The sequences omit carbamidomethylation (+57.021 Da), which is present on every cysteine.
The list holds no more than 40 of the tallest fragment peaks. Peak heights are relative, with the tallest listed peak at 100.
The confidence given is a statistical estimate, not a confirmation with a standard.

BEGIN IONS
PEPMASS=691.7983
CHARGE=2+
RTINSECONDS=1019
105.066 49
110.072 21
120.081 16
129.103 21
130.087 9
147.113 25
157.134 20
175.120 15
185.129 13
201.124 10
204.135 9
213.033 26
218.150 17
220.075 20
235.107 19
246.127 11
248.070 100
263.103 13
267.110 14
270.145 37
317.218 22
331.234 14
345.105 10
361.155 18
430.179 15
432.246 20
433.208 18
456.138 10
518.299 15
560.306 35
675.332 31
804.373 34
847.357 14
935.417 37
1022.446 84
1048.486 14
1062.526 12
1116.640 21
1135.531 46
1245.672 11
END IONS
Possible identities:
1. SCLSMEDGGDIAK - 99%
Mods: only the fixed ones
Calculated monoisotopic mass: 1381.5854 Da
Error: -2.4 ppm
Order not shown by the fragments: S1-C2, G8-D10
Peaks accounted for:
y1-H2O: 129.103
y1-NH3: 130.087
y1: 147.113
int IA-CO: 157.134
int IA: 185.129
y2-NH3: 201.124
y2: 218.150
a2: 220.075
b2: 248.070
y3: 331.234
int DGGD: 345.105
b3: 361.155
b4-H2O: 430.179
y6: 560.306
y7: 675.332
y8: 804.373
y9: 935.417
y10: 1022.446
y11: 1135.531

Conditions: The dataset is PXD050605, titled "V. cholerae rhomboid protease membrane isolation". Source organism: Vibrio cholerae O1 biovar El Tor str. N16961. Sample conditions: strain: N16961; material: membrane fraction; fraction: gel band 10. Proteolysis was carried out with trypsin. Source instrument: Orbitrap Fusion Lumos.